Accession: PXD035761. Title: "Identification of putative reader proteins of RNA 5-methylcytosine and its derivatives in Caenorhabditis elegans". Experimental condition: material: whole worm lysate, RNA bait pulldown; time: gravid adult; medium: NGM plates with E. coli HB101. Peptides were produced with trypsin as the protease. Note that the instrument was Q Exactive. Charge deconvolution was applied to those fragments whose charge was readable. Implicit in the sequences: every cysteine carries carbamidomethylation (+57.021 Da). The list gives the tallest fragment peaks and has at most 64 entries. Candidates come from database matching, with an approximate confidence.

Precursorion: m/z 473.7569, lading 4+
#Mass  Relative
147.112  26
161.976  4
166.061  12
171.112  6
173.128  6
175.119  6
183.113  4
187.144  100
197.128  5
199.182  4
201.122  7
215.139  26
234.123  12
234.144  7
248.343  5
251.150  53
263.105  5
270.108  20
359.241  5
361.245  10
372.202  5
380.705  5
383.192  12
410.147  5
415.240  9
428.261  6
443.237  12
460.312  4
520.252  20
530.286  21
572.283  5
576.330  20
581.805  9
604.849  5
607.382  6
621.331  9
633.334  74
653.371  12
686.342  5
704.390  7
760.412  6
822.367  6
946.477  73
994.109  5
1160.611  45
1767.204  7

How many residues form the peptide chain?
Residue count: 17.

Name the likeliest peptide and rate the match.
IHPGDLVTIGECRPLSK
Reliability: high, 99%

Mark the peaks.
internal-TI-CO at 187.144, b6 at 633.334, y8 at 946.477, b2 at 251.150, y10 at 1160.611, internal-TI at 215.139, y1 at 147.112, y9++ at 530.286, b5 at 520.252, internal-PGD at 270.108, internal-PGDL at 383.192, y11-H2O++ at 621.331, internal-VT at 201.122, y2 at 234.144, internal-VT-CO at 173.128, y6 at 760.412, internal-IG at 171.112, y6-NH3++ at 372.202, y6++ at 380.705, internal-TI-H2O at 197.128, internal-VT-H2O at 183.113

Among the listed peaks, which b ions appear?
b2, b5 and b6.

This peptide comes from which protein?
Small ribosomal subunit protein uS17 (rps-11, Q20206), residues 117 to 133.

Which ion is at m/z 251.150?
The peak at m/z 251.150 comes from b2, that is, the first 2 residues (IH), charge 1+.

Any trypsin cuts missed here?
There are none.